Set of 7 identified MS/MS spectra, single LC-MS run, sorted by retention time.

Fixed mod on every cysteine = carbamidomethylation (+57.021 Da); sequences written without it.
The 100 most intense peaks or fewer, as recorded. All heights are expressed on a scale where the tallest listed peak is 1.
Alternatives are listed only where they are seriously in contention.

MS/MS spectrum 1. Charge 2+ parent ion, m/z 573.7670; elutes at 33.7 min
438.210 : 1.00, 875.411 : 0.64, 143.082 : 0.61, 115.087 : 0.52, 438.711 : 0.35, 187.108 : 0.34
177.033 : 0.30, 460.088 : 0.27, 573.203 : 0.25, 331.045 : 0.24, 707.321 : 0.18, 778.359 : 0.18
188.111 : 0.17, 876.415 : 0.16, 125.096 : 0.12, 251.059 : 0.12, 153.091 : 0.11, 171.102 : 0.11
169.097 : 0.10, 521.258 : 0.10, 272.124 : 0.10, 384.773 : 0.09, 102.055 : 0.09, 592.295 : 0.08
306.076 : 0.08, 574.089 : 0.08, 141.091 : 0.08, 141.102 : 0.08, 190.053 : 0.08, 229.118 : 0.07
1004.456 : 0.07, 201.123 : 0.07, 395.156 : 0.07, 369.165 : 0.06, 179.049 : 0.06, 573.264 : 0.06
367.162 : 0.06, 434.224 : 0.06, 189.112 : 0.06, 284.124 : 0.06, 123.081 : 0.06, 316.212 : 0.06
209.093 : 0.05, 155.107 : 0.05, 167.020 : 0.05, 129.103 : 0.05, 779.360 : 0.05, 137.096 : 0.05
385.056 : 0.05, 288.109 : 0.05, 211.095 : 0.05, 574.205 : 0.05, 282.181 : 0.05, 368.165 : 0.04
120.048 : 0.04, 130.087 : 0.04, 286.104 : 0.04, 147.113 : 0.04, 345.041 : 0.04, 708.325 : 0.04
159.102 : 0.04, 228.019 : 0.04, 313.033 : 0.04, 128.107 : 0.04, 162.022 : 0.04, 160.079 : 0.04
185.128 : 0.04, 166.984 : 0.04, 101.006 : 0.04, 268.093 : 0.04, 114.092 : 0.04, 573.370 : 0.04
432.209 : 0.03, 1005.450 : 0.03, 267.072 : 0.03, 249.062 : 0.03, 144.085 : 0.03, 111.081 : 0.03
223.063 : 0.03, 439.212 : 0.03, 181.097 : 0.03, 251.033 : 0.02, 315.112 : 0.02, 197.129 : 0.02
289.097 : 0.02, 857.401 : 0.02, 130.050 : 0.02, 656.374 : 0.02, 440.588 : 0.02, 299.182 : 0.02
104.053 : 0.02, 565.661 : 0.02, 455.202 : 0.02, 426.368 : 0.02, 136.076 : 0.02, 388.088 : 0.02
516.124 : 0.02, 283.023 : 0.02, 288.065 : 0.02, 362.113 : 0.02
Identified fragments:
147.113	y1 +K
434.224	y4 +GTE
521.258	y5 +S
592.295	y6 +A
707.321	y7 +D
778.359	y8 +A
875.411	y9 +P
438.210	y9^2+
1004.456	y10 +E
143.082	b1 +[Carbamyl]-V
272.124	b2 +E
129.103	y1-H2O
130.087	y1-NH3
857.401	y9-H2O
115.087	a1
141.102	internal-PA-CO
169.097	internal-PA
284.124	internal-PAD
102.055	imm E
144.085	b1 13C
438.711	y9^2+ 13C
439.212	y9^2+ 13C2
708.325	y7 13C
779.360	y8 13C
876.415	y9 13C
1005.450	y10 13C
Leading candidate: [Carbamyl]-VEPADASGTEK, confident
PTMs: carbamylation on the N-terminus
Measured neutral mass: 1145.519 Da

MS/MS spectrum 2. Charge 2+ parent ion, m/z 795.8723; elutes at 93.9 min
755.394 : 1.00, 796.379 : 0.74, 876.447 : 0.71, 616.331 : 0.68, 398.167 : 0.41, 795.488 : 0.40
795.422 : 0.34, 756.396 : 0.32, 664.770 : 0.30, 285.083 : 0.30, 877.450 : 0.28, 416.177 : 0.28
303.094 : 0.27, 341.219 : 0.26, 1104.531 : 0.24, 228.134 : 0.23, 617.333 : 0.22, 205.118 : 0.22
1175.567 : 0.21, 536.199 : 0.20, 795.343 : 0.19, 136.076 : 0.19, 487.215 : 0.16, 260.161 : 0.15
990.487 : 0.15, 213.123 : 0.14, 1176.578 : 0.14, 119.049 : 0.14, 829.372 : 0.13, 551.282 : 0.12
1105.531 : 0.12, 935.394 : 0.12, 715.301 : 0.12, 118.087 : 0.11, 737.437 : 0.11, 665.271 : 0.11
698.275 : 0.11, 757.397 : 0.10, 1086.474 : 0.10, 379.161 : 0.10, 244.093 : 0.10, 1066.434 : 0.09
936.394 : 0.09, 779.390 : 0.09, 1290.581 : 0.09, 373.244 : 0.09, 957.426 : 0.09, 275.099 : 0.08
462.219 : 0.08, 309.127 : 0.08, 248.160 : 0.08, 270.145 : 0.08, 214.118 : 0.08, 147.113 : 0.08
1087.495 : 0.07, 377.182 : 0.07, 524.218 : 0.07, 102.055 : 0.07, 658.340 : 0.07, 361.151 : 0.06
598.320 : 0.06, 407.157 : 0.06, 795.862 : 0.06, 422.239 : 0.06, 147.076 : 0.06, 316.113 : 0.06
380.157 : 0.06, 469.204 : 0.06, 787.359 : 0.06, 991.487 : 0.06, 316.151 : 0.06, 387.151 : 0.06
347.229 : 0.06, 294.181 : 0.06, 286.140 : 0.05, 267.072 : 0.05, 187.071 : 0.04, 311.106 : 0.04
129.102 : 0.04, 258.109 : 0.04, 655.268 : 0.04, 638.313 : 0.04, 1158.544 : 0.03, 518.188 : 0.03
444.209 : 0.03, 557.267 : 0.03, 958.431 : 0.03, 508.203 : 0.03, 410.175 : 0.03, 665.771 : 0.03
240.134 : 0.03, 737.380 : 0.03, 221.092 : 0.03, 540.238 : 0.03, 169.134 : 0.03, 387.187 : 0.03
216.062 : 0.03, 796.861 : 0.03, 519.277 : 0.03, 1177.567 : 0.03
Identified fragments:
147.113	y1 +K
248.160	y2 +T
347.229	y3 +V
519.277	y5 +GD
616.331	y6 +P
779.390	y7 +Y
876.447	y8 +P
990.487	y9 +N
1104.531	y10 +N
1175.567	y11 +A
216.062	b2 +[Carbamyl]-DG
303.094	b3 +S
416.177	b4 +L
487.215	b5 +A
715.301	b7 +NN
129.102	y1-H2O
598.320	y6-H2O
1158.544	y11-NH3
285.083	b3-H2O
398.167	b4-H2O
469.204	b5-H2O
698.275	b7-NH3
275.099	a3
787.359	precursor-NH3^2+
316.151	internal-DVT
136.076	imm Y
617.333	y6 13C
877.450	y8 13C
991.487	y9 13C
1105.531	y10 13C
1176.578	y11 13C
Leading candidate: [Carbamyl]-DGSLANNPYPGDVTK, confident
PTMs: carbamylation on the N-terminus
Measured neutral mass: 1589.730 Da

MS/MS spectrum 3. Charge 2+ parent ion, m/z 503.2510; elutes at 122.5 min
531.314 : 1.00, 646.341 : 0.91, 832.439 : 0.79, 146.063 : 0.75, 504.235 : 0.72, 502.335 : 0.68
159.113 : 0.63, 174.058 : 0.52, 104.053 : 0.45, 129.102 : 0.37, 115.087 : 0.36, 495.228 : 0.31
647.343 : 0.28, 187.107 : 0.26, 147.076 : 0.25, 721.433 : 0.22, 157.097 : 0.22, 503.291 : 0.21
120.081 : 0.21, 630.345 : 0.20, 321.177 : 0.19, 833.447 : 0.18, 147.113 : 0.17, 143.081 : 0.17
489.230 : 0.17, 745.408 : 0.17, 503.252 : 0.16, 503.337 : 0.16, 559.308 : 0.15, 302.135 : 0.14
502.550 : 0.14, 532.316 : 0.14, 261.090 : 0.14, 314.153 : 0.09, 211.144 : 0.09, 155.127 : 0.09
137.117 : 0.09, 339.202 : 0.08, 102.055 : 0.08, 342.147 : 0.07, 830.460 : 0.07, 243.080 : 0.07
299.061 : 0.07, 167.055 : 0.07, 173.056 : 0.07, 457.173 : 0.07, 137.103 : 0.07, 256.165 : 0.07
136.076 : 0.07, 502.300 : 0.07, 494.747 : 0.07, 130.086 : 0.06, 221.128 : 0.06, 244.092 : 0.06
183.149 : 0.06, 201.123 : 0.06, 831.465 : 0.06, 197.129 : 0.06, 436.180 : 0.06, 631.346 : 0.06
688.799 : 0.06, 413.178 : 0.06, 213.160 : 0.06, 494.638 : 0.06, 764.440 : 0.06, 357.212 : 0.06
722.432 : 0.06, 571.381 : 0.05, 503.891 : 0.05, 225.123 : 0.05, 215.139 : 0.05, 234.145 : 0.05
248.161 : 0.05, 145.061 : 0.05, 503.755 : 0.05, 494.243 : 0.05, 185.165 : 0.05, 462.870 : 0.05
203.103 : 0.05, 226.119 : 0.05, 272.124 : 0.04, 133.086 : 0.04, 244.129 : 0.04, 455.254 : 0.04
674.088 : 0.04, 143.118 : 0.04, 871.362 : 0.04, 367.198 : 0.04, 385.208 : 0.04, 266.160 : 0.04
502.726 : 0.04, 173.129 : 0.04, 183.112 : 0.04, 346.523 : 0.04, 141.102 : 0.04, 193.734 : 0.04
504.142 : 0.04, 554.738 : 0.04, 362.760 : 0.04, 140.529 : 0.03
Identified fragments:
147.113	y1 +K
234.145	y2 +S
321.177	y3 +S
531.314	y5 +PL
266.160	y5^2+
646.341	y6 +D
745.408	y7 +V
832.439	y8 +S
174.058	b1 +[Acetyl]-M
261.090	b2 +S
129.102	y1-H2O
130.086	y1-NH3
243.080	b2-H2O
342.147	b3-H2O
457.173	b4-H2O
146.063	a1
494.243	precursor-H2O^2+
503.252	precursor^2+
159.113	internal-SV-CO
173.129	internal-LS-CO
183.112	internal-LS-H2O
183.149	internal-PL-CO
187.107	internal-SV
201.123	internal-LS
211.144	internal-PL
302.135	internal-SVD
385.208	internal-PLSS
104.053	imm M
503.755	precursor^2+ 13C
532.316	y5 13C
647.343	y6 13C
833.447	y8 13C
Leading candidate: [Acetyl]-MSVDPLSSK, confident
PTMs: acetylation on the N-terminus
Measured neutral mass: 1004.487 Da

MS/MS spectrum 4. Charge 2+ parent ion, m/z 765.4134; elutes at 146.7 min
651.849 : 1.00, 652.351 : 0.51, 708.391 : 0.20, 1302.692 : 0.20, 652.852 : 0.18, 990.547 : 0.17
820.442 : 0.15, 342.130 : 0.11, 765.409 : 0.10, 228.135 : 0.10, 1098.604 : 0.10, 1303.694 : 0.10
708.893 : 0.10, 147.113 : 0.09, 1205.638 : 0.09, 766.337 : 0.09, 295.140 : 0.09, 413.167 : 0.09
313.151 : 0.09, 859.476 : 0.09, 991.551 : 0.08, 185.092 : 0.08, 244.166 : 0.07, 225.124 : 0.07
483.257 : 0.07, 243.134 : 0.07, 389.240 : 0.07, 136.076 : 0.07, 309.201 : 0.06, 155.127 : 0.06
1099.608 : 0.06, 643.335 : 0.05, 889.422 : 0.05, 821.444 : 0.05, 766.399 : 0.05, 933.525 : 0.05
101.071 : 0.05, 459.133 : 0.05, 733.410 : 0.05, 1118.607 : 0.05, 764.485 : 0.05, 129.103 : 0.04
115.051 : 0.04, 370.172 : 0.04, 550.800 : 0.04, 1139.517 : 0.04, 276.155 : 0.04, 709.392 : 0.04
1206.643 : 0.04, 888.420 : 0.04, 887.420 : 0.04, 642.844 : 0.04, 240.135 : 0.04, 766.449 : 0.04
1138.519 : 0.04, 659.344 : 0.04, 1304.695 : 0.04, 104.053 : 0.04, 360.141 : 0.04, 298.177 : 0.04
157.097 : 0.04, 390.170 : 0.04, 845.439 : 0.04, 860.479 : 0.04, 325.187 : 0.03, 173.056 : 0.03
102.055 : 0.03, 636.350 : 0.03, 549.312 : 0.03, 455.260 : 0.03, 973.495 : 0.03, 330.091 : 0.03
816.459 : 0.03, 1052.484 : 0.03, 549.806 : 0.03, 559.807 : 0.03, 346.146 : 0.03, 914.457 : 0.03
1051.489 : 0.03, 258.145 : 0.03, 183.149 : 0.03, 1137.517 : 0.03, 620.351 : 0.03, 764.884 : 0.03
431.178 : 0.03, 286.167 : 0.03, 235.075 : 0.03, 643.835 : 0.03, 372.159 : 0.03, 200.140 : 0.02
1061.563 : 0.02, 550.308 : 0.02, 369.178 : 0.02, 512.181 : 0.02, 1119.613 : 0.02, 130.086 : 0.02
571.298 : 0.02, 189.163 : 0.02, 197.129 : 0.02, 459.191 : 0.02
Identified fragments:
147.113	y1 +K
276.155	y2 +E
389.240	y3 +L
733.410	y7
820.442	y8 +S
933.525	y9 +L
990.547	y10 +G
1118.607	y11 +Q
559.807	y11^2+
1205.638	y12 +S
1302.692	y13 +P
651.849	y13^2+
708.391	y14^2+ +L
115.051	b1 +[Carbamyl]-A
228.135	b2 +L
325.187	b3 +P
129.103	y1-H2O
130.086	y1-NH3
258.145	y2-H2O
550.800	y11-H2O^2+
642.844	y13-H2O^2+
643.335	y13-NH3^2+
200.140	a2
765.409	precursor^2+
157.097	internal-PS-CO
185.092	internal-PS
225.124	internal-LE-H2O
243.134	internal-LE
295.140	internal-PSQ-H2O
298.177	internal-LPS
313.151	internal-PSQ
370.172	internal-PSQG
483.257	internal-PSQGL
101.071	imm Q
102.055	imm E
643.835	y13-NH3^2+ 13C
652.351	y13^2+ 13C
652.852	y13^2+ 13C2
708.893	y14^2+ 13C
709.392	y14^2+ 13C2
821.444	y8 13C
991.551	y10 13C
1119.613	y11 13C
1206.643	y12 13C
1303.694	y13 13C
1304.695	y13 13C2
Leading candidate: [Carbamyl]-ALPSQGLSSSAVLEK, confident
PTMs: carbamylation on the N-terminus
Measured neutral mass: 1528.812 Da

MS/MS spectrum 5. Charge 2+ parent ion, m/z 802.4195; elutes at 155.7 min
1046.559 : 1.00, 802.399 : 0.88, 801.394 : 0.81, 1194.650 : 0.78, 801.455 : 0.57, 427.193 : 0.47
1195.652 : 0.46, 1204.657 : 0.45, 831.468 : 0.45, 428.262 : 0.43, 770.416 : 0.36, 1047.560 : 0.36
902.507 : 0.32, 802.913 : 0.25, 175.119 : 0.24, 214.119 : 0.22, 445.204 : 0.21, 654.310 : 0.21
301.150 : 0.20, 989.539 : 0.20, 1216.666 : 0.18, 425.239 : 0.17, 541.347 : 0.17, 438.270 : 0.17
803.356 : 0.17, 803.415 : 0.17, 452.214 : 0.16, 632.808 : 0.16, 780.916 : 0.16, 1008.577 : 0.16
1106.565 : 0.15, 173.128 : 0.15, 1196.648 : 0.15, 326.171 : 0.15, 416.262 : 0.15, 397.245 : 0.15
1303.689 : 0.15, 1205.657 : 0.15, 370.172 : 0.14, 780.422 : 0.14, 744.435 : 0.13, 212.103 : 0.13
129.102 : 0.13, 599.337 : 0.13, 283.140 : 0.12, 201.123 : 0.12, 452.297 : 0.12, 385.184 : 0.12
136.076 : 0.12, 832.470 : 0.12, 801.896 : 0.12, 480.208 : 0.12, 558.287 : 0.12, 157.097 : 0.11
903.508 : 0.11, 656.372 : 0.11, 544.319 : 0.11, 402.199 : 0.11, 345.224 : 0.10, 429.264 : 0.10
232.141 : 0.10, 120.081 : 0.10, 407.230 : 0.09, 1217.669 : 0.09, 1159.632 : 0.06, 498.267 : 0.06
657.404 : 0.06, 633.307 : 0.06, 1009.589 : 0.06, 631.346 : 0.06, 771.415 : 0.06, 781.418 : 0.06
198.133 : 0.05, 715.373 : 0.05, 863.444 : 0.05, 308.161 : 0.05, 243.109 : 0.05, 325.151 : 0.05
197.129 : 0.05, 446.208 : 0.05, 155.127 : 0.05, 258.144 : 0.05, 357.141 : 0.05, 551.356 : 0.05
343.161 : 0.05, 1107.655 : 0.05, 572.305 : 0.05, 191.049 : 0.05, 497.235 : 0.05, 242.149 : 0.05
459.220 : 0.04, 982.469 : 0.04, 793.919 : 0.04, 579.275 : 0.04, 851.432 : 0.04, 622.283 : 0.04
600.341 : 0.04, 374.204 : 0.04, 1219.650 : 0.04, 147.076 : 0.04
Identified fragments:
175.119	y1 +R
345.224	y3 +AV
416.262	y4 +A
544.319	y5 +Q
657.404	y6 +I
744.435	y7 +S
831.468	y8 +S
902.507	y9 +A
989.539	y10 +S
1046.559	y11 +G
1159.632	y12 +L
1216.666	y13 +G
1303.689	y14 +S
157.097	b1 +[Carbamyl]-L
214.119	b2 +G
301.150	b3 +S
445.204	b5 +SG
558.287	b6 +L
407.230	y8-H2O^2+
715.373	y16-H2O^2+
283.140	b3-H2O
370.172	b4-H2O
427.193	b5-H2O
129.102	a1
173.128	internal-SI-CO
201.123	internal-SI
242.149	internal-IQ
258.144	internal-SGL
446.208	b5 13C
832.470	y8 13C
903.508	y9 13C
1047.560	y11 13C
1217.669	y13 13C
Leading candidate: [Carbamyl]-LGSSGLGSASSIQAAVR, probable
PTMs: carbamylation on the N-terminus
Measured neutral mass: 1602.824 Da

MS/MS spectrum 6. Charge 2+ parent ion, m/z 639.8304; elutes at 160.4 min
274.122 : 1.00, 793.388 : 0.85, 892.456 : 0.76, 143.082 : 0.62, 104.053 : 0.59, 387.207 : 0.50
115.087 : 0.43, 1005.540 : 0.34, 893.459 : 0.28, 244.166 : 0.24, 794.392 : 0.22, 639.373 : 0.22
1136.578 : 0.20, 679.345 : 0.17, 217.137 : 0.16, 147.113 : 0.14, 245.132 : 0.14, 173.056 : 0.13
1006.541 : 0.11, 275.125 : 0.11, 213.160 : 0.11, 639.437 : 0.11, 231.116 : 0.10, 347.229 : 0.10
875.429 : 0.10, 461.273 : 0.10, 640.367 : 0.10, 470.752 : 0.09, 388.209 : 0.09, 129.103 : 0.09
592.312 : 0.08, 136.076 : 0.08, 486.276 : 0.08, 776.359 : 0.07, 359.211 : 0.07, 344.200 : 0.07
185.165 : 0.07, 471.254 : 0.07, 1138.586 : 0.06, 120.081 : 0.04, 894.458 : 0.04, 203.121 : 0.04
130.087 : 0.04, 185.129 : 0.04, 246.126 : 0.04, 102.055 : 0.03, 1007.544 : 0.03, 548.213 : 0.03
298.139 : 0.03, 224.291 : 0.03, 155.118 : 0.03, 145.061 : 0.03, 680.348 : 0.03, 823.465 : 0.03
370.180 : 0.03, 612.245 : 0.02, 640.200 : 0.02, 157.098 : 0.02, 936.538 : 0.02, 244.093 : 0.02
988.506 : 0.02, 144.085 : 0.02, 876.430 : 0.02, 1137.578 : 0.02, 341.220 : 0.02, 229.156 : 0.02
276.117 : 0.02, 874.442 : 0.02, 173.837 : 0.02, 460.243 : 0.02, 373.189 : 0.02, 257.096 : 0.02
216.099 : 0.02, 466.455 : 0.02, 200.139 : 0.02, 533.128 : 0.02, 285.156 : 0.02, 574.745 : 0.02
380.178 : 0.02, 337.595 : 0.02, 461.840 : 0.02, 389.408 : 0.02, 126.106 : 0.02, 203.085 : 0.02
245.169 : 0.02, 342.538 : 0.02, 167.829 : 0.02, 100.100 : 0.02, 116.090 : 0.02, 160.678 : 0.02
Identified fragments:
147.113	y1 +K
347.229	y3 +TV
461.273	y4 +N
592.312	y5 +M
679.345	y6 +S
793.388	y7 +N
892.456	y8 +V
1005.540	y9 +L
1136.578	y10 +M
143.082	b1 +[Carbamyl]-V
274.122	b2 +M
387.207	b3 +L
486.276	b4 +V
129.103	y1-H2O
130.087	y1-NH3
229.156	y2-NH3
776.359	y7-NH3
874.442	y8-H2O
875.429	y8-NH3
988.506	y9-NH3
115.087	a1
246.126	a2
359.211	a3
185.165	internal-LV-CO
213.160	internal-LV
216.099	internal-NT
217.137	internal-ML-CO
245.132	internal-ML
344.200	internal-MLV
104.053	imm M
116.090	a1 13C
144.085	b1 13C
275.125	b2 13C
388.209	b3 13C
680.348	y6 13C
794.392	y7 13C
876.430	y8-NH3 13C
893.459	y8 13C
894.458	y8 13C2
1006.541	y9 13C
1007.544	y9 13C2
1137.578	y10 13C
Leading candidate: [Carbamyl]-VMLVNSMNTVK, confident
PTMs: carbamylation on the N-terminus
Measured neutral mass: 1277.646 Da

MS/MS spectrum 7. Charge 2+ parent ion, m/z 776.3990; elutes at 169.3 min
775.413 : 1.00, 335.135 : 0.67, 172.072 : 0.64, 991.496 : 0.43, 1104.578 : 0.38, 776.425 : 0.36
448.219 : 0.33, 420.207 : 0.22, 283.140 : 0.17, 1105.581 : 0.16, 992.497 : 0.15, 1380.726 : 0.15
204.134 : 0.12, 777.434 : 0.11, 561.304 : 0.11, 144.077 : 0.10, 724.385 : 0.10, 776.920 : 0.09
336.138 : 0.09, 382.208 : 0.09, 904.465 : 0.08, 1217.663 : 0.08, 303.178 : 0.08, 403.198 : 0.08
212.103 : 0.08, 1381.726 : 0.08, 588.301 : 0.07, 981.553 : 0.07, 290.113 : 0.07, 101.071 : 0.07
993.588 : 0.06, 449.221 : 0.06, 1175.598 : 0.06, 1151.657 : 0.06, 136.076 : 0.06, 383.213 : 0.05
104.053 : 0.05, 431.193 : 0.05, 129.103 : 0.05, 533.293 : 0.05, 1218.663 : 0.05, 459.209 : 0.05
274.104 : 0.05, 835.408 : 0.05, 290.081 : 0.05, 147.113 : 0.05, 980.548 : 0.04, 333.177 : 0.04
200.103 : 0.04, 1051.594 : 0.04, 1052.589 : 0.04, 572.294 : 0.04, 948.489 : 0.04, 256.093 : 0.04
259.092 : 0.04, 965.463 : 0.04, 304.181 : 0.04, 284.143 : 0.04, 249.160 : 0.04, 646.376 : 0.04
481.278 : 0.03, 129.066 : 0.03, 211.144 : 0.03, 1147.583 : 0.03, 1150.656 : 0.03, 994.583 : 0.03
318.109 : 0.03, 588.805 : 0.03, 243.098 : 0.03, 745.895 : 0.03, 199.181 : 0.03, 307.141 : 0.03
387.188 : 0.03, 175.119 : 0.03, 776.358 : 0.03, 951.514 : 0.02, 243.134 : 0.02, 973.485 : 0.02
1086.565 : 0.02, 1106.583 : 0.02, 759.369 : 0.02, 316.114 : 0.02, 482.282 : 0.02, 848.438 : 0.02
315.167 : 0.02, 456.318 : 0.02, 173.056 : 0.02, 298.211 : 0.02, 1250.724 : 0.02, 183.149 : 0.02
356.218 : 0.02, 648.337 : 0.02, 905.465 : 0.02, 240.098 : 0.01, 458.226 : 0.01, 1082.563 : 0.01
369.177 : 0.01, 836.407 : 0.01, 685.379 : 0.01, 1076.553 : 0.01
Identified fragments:
147.113	y1 +K
204.134	y2 +G
333.177	y3 +E
420.207	y4 +S
533.293	y5 +I
646.376	y6 +L
904.465	y8 +EE
991.496	y9 +S
1104.578	y10 +I
1217.663	y11 +I
1380.726	y12 +Y
172.072	b1 +[Carbamyl]-Q
335.135	b2 +Y
448.219	b3 +I
561.304	b4 +I
648.337	b5 +S
129.103	y1-H2O
315.167	y3-H2O
973.485	y9-H2O
1086.565	y10-H2O
318.109	b2-NH3
431.193	b3-NH3
759.369	b6-H2O
144.077	a1
307.141	a2
243.134	internal-EL
256.093	internal-SEG-H2O
259.092	internal-EE
274.104	internal-SEG
356.218	internal-ELI
387.188	internal-ISEG
459.209	internal-ISEE
101.071	imm Q
136.076	imm Y
336.138	b2 13C
449.221	b3 13C
905.465	y8 13C
992.497	y9 13C
1105.581	y10 13C
1106.583	y10 13C2
1218.663	y11 13C
1381.726	y12 13C
Leading candidate: [Carbamyl]-QYIISEELISEGK, confident
PTMs: carbamylation on the N-terminus
Measured neutral mass: 1550.783 Da

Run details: Organism of origin: Homo sapiens. Sample conditions: material: cells; strain: 143B.TK- and its rho0 derivative (mixed); method: SILAC labelling, Q Exactive; silac mix: rho0 cells versus parental 143B.TK- cells. Digestion: trypsin. Precursor fragmentation: HCD.